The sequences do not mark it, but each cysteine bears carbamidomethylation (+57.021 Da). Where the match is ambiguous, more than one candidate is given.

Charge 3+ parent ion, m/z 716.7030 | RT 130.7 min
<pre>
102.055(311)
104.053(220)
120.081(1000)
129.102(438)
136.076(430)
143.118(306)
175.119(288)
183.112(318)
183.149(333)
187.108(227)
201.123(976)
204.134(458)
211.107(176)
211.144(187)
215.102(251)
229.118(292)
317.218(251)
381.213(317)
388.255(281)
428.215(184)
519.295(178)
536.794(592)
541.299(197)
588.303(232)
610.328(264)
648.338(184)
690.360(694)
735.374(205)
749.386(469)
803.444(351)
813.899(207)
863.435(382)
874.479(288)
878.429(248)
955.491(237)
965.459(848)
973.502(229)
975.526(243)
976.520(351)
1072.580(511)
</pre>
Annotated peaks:
y(2) +GK	204.13
y(3) +L	317.22
y(4) +A	388.26
y(5) +M	519.30
y(6) +E	648.34
y(7) +T	749.39
y(8) +E	878.43
y(9) +S	965.46
y(11)^2 +PL	588.30
b(2) +EV	229.12
b(9)	973.50
y(1)-18	129.10
y(2)-17	187.11
b(2)-18	211.11
b(4)-18	381.21
b(9)-18	955.49
a(1)	102.06
a(2)	201.12
PL-28 internal	183.15
PL internal	211.14
imm M	104.05
Rank 1: EVGLLKDMSPLSETEMALGK - 99%
PTMs: none | Molecular formula: C92H158N22O32S2 | Mass error: +0.8 ppm | Explained intensity: 50% | Bond coverage: 10 of 19 | Protein: Microtubule-associated protein 4 (MAP4, P27816) | Position in protein: 499-518 | Organism: Homo sapiens | Order not fixed by the main ion series: E1-V2, G3-S9, P10-L11, G19-K20

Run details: The sample originates from Homo sapiens. enzyme=trypsin. The technique used to fragment the peptides was HCD.